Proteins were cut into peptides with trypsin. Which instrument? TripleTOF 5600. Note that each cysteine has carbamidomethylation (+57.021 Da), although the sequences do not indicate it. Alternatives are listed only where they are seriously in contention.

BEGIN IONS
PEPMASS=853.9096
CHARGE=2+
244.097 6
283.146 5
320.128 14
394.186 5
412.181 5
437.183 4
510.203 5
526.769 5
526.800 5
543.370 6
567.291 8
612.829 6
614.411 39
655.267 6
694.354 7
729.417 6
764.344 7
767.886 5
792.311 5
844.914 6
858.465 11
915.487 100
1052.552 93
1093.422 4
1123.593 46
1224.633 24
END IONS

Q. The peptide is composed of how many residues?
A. Number of residues: 16.

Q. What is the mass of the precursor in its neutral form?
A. A neutral mass of 1705.805 Da follows from (m/z − 1.00728) × 2.

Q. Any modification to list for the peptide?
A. Negative.

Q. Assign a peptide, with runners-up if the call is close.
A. GDFYTAHGEDALLAAR (very high)

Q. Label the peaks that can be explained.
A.
915.487 → y9
1052.552 → y10
1123.593 → y11
614.411 → y6
1224.633 → y12
320.128 → b3
858.465 → y8
694.354 → y13 2+
729.417 → y7
543.370 → y5
844.914 → precursor-H2O 2+
655.267 → b6
612.829 → y12 2+
767.886 → y14 2+
526.769 → y10 2+
1093.422 → b10

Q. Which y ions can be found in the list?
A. y5, y6, y7, y8, y9, y10, y11, y12, y13 and y14.

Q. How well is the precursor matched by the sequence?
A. The theoretical value, m/z 853.9103, yields a relative error of -0.8 ppm.

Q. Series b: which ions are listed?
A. b3, b6 and b10.

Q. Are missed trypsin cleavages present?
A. Missed sites: 0.